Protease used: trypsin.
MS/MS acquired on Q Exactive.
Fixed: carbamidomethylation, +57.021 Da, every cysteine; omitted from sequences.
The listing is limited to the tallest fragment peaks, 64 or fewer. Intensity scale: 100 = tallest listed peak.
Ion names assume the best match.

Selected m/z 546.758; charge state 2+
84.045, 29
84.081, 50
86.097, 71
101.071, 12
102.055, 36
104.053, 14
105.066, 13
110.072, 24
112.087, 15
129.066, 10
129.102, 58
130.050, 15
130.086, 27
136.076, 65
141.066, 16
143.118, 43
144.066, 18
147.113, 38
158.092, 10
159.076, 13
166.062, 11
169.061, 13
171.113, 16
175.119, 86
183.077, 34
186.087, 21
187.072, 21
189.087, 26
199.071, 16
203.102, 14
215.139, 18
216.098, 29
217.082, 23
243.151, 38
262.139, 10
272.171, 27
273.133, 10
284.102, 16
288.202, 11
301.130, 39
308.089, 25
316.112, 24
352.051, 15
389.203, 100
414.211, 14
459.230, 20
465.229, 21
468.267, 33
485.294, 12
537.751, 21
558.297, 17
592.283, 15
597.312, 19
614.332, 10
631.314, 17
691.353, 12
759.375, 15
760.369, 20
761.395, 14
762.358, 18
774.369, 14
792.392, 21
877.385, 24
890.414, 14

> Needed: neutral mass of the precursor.
Multiplying (m/z − 1.00728) by 2 gives a neutral mass of 1091.501 Da.

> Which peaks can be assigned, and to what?
y1 175.119 | y2 272.171 | y4 485.294 | y4^2 243.151 | y5 614.332 | y6^2 389.203 | b1 130.050 | b3 316.112 | y1-NH3 158.092 | y4-NH3 468.267 | y5-NH3 597.312 | y6-NH3 760.369 | b2-H2O 183.077 | a1 102.055 | prec-H2O^2 537.751 | E-H2O immonium 84.045 | R-NH3 immonium 112.087 | Y immonium 136.076

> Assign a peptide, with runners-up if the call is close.
[+42.0106]-SADYEGRPR
Probability correct: 0.99

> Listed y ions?
y1, y2, y4, y5 and y6.

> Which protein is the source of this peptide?
RNA helicase (eif4a1b, Q7ZU67), residues 2 to 10.

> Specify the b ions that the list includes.
b1 and b3.

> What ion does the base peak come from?
You are looking at y6^2 at m/z 389.203, which corresponds to the last 6 residues (YEGRPR), charge 2+.